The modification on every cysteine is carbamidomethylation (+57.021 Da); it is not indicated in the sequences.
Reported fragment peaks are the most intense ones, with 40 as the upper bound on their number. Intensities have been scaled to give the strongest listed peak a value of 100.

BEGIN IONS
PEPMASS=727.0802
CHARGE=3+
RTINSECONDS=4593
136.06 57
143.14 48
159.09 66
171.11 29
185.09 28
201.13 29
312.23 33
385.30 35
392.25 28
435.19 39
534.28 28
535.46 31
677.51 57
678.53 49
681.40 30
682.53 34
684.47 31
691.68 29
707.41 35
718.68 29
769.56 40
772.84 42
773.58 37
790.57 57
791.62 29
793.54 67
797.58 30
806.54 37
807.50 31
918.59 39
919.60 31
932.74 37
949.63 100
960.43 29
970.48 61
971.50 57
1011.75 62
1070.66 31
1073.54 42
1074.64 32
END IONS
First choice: VGPRPGLEPGTTGYLLVSPLR
Probability correct: 90%
Also possible: none found
Modified residues: none | Monoisotopic mass: 2178.2161 Da | Bonds covered: 5 of 20 | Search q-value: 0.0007 | Protein: SURF1-like protein (TGME49_311150, A0A125YJA1) | Protein's organism: Toxoplasma gondii | Order not fixed by the main ion series: V1-L7, P9-Y14, L16-S18, P19-R21
Annotated peaks: 385.30 -> y3 | 684.47 -> y6 | 797.58 -> y7 | 677.51 -> b7 | 806.54 -> b8 | 691.68 -> b14^2 | 392.25 -> b4-H2O | 960.43 -> b10 or y8 | 136.06 -> imm(Y)

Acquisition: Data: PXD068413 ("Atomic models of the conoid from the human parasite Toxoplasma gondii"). This one is from Toxoplasma gondii. Digestion protease: trypsin. What were the spectra measured on? Orbitrap Eclipse. Fragment tolerance: 0.5 m/z.